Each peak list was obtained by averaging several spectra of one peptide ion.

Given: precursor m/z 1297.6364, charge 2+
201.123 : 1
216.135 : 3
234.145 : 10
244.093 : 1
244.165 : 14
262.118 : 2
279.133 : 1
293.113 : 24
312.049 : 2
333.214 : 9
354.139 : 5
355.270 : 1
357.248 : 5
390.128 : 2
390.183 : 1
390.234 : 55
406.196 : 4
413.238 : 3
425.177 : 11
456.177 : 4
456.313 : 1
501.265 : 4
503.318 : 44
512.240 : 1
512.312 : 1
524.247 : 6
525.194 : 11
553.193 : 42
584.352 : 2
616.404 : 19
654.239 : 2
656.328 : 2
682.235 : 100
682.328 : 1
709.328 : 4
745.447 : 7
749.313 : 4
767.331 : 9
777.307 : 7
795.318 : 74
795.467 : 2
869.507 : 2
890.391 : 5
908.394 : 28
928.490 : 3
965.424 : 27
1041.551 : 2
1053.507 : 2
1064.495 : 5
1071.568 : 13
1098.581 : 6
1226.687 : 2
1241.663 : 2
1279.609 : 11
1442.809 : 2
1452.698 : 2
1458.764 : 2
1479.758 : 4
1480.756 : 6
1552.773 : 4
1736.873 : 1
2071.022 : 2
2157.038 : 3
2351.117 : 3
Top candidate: Q[Gln->pyro-Glu]NGAAVN[Deamidated]AEDVDSLKPGDEIMVLPK
Probability correct: 0.90
Modifications: cyclisation to pyroglutamate on Q1 and deamidation on N7
Formula: C111H180N28O41S
Calculated monoisotopic mass: 2593.2581 Da
Share of listed intensity explained: 9%
Peak annotations: y2 244.17; y3 357.25; y4 456.31; y10 1098.58; y11 1226.69; y19 2071.02; b4 354.14; b5 425.18; b6 524.25; b23 2351.12

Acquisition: The sample was obtained from Escherichia coli. Precursor fragmentation: HCD.